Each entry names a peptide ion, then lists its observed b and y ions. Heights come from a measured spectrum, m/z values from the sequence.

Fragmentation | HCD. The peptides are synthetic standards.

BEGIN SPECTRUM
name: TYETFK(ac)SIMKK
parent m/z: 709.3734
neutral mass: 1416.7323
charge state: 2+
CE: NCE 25
Ion m/z	rel_int	annotation
1153.629	100	y9
1143.539	7	b9
1024.586	78	y8
1012.499	4	b8
923.538	42	y7
899.415	2	b7
812.383	8	b6
776.470	39	y6
658.850	36	y10++
642.277	7	b5
606.364	42	y5
577.318	77	y9++
519.332	9	y4
512.797	17	y8++
495.209	16	b4
406.248	24	y3
394.161	37	b3
275.208	29	y2
265.118	96	b2
147.113	32	y1
END SPECTRUM

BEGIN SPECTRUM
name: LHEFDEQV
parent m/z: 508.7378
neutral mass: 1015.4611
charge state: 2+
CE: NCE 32
Ion m/z	rel_int	annotation
899.389	22	b7
771.331	64	b6
642.288	100	b5
527.261	24	b4
450.198	2	b7++
386.169	10	b6++
380.193	80	b3
321.648	7	b5++
251.150	86	b2
246.145	5	y2
118.086	47	y1
END SPECTRUM

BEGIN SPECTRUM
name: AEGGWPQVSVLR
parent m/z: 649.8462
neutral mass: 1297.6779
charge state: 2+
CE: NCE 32
Ion m/z	rel_int	annotation
1098.605	11	y10
1041.584	3	y9
984.562	3	y8
798.483	100	y7
701.430	5	y6
573.372	8	y5
501.209	12	b5
492.785	3	y8++
474.303	10	y4
399.745	32	y7++
387.271	2	y3
315.130	7	b4
288.203	3	y2
258.108	4	b3
201.087	10	b2
175.119	5	y1
END SPECTRUM

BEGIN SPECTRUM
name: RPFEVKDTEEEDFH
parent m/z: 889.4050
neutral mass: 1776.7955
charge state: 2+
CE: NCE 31
Ion m/z	rel_int	annotation
1622.733	17	b13
1621.702	2	y13
1475.665	41	b12
1360.638	7	b11
1231.595	8	b10
1102.553	7	b9
1021.375	4	y8
906.348	10	y7
872.462	22	b7
811.870	16	b13++
757.436	9	b6
738.336	29	b12++
680.823	5	b11++
676.257	5	y5
629.341	8	b5
616.301	3	b10++
547.215	7	y4
530.272	9	b4
418.172	15	y3
303.145	53	y2
254.161	7	b2
156.077	100	y1
END SPECTRUM

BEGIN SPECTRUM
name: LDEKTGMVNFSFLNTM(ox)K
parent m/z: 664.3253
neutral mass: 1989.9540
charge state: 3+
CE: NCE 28
Ion m/z	rel_int	annotation
1135.545	4	b10
1117.535	12	y9
1003.492	28	y8
988.477	49	b9
881.929	13	y15++
874.434	38	b8
856.423	100	y7
817.407	8	y14++
775.365	39	b7
769.391	71	y6
622.323	63	y5
611.792	4	b11++
587.304	3	b5
568.276	15	b10++
509.239	38	y4
502.250	3	y8++
494.742	26	b9++
437.721	4	b8++
428.715	2	y7++
395.196	12	y3
388.186	3	b7++
385.199	11	y6++
358.161	6	b3
294.148	8	y2
229.118	22	b2
147.113	9	y1
END SPECTRUM

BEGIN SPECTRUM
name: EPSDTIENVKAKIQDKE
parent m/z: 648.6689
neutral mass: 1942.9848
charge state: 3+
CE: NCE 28
Ion m/z	rel_int	annotation
1301.706	1	y11
1172.663	2	y10
1058.620	1	y9
959.552	7	y8
907.978	3	y16++
898.973	2	b16++
859.452	77	y15++
834.926	3	b15++
831.457	10	y7
815.936	40	y14++
777.412	4	b14++
760.420	6	y6
758.422	82	y13++
713.383	2	b13++
707.899	84	y12++
656.841	2	b12++
651.357	100	y11++
632.325	11	y5
586.835	23	y10++
529.814	5	y9++
519.241	6	y4
480.280	11	y8++
416.232	4	y7++
391.182	6	y3
380.714	2	y6++
276.155	17	y2
227.103	3	b2
148.060	17	y1
END SPECTRUM

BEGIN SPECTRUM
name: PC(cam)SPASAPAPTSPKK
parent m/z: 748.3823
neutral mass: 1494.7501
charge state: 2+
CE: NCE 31
Ion m/z	rel_int	annotation
1398.705	8	y14
1238.674	70	y13
1151.642	100	y12
1124.504	2	b12
1054.589	12	y11
983.552	30	y10
896.520	22	y9
839.372	8	b9
825.483	77	y8
728.430	5	y7
699.856	15	y14++
671.282	15	b7
657.393	32	y6
619.841	18	y13++
600.245	5	b6
576.325	22	y12++
513.213	12	b5
459.293	8	y4
442.175	2	b4
372.261	18	y3
345.123	73	b3
258.091	88	b2
147.113	5	y1
END SPECTRUM

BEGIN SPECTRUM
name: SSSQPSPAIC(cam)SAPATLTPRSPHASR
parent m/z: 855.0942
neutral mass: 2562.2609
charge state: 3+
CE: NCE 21
Ion m/z	rel_int	annotation
1087.560	29	y21++
1039.034	2	y20++
995.518	10	y19++
911.473	2	y17++
855.421	100	b9
854.931	11	y16++
774.916	1	y15++
695.881	1	y13++
574.247	2	b6
390.162	6	b4
175.071	2	b2
END SPECTRUM

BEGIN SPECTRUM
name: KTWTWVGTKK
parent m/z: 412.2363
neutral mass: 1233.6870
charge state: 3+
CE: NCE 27
Ion m/z	rel_int	annotation
819.472	9	y7
718.425	9	y6
703.356	30	b5
553.803	9	y9++
544.798	5	b9++
532.345	43	y5
517.277	18	b4
433.277	100	y4
376.255	7	y3
359.716	2	y6++
352.182	7	b5++
275.208	8	y2
266.676	11	y5++
230.150	5	b2
217.142	6	y4++
147.113	10	y1
END SPECTRUM

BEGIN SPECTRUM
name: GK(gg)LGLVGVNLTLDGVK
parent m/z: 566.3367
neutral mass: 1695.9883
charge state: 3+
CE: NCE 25
Ion m/z	rel_int	annotation
1114.647	2	y11
1065.641	1	b10
1015.578	23	y10
958.557	6	y9
952.557	21	b9
859.488	100	y8
838.515	27	b8
820.491	2	y15++
745.445	42	y7
739.446	84	b7
699.422	3	y14++
682.425	35	b6
640.390	6	b12++
632.361	93	y6
583.848	2	b11++
583.356	35	b5
557.827	7	y11++
533.324	8	b10++
531.314	30	y5
508.293	2	y10++
479.782	4	y9++
476.782	9	b9++
470.272	4	b4
430.248	10	y8++
419.761	7	b8++
418.230	10	y4
413.251	10	b3
373.226	5	y7++
370.227	10	b7++
341.716	3	b6++
316.684	3	y6++
303.203	8	y3
300.167	9	b2
292.182	2	b5++
246.181	1	y2
147.113	6	y1
END SPECTRUM

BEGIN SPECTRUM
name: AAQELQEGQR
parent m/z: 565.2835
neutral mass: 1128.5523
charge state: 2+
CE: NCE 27
Ion m/z	rel_int	annotation
987.485	16	y8
955.448	2	b9
859.427	78	y7
827.389	2	b8
770.368	5	b7
730.384	71	y6
641.325	8	b6
617.300	100	y5
529.765	18	y9++
513.267	26	b5
494.246	83	y8++
489.242	66	y4
400.183	43	b4
365.696	6	y6++
360.199	48	y3
309.154	4	y5++
303.178	7	y2
271.140	40	b3
175.119	14	y1
143.081	30	b2
END SPECTRUM